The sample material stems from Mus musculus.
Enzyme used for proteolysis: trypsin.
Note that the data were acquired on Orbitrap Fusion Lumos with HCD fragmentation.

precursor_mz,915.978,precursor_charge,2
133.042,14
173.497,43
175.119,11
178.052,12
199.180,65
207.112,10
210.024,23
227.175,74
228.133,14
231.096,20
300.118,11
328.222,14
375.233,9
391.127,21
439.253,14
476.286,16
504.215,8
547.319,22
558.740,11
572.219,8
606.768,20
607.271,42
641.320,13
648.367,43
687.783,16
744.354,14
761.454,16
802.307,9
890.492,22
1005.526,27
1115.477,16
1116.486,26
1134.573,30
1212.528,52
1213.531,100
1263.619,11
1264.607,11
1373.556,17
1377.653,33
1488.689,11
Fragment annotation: 175.119 y(1), 199.180 a(2), 227.175 b(2), 228.133 int(VQ), 375.233 y(3), 476.286 y(4), 547.319 y(5), 648.367 y(6), 744.354 y(13)-H2O^2, 761.454 y(7), 890.492 y(8), 1005.526 y(9), 1134.573 y(10), 1263.619 y(11), 1377.653 y(12), 1488.689 y(13)-NH3
Putative peptide: ILVQNEEDEITATVTR (confidence 0.99)
Modifications: none | Theoretical neutral mass: 1829.9371 Da | Share of listed intensity explained: 44% | Backbone bonds with an ion: 12 of 15 | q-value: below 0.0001 | Protein match: Dedicator of cytokinesis protein 10 (Dock10, Q8BZN6) | Residues: 912-927 | Neutral mass: 1829.941 Da